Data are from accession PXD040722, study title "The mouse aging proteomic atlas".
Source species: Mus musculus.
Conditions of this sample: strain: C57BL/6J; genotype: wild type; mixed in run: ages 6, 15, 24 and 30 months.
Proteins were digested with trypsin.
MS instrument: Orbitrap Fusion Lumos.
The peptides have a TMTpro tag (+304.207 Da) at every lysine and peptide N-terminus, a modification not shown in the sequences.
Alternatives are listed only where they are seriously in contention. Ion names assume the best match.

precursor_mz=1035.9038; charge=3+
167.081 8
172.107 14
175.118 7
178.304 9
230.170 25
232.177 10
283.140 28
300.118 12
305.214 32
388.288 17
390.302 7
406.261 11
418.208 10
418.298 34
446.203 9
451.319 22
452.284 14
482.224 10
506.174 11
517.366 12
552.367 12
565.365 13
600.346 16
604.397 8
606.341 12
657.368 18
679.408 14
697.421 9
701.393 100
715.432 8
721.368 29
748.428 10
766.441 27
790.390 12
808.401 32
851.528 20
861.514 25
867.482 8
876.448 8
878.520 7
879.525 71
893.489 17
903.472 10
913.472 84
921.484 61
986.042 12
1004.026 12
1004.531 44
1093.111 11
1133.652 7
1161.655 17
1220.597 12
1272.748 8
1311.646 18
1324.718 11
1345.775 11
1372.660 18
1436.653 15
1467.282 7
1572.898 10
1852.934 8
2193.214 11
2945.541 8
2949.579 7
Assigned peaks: 175.118 y1 +R, 600.346 y6, 701.393 y7 +T, 913.472 y9 +PD, 1345.775 y10 +K, 1572.898 y12 +NL, 1093.111 y18^2+, 406.261 b1 +T, 606.341 b3 +AE, 721.368 b4 +D, 808.401 b5 +S, 921.484 b6 +L, 1220.597 b9 +PSD, 2193.214 b15, 790.390 b5-18, 903.472 b6-18, 893.489 a6, 300.118 int. PSD, 482.224 int. PDTPA, 305.214 intact tag
Putative peptide: TAEDSLPSDLSLNLKPDTPALSGR, very strong, 99%
Modifications: only the fixed ones
Bonds covered: 12 of 23
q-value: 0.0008
From protein: Zinc finger FYVE domain-containing protein (Zfyve9, A2A8R0)
Protein's organism: Mus musculus
Measured neutral mass: 3104.690 Da